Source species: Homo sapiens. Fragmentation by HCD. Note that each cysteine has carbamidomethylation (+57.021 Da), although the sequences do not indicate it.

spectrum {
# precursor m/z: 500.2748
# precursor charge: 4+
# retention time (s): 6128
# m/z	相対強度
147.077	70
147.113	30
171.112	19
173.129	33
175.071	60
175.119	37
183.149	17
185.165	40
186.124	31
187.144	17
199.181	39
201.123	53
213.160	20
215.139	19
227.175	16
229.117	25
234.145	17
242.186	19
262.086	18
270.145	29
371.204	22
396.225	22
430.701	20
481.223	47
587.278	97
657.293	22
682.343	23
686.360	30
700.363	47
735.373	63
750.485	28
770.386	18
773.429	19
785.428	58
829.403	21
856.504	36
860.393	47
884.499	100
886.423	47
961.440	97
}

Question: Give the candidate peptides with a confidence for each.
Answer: SSLLKPLNAITCISEHSK
ID confidence: firm, 99%

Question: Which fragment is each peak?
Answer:
- a2+, 147.08
- y1+, 147.11
- SL-CO internal, 173.13
- b2+, 175.07
- IT-CO internal, 187.14
- LL-CO internal, 199.18
- SL internal, 201.12
- IT internal, 215.14
- LL internal, 227.18
- y2+, 234.15
- LK internal, 242.19
- TC internal, 262.09
- b3-H2O+, 270.15
- y3+, 371.20
- PLNA internal, 396.23
- y7++, 430.70
- y8++, 481.22
- y5+, 587.28
- y6+, 700.36
- y13++, 735.37
- y7+, 860.39
- y8+, 961.44

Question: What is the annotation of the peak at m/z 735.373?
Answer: m/z 735.373 is assigned as y13++, that is, the last 13 residues (PLNAITCISEHSK), charge 2+.

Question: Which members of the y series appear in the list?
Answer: y1, y2, y3, y5, y6, y7, y8 and y13.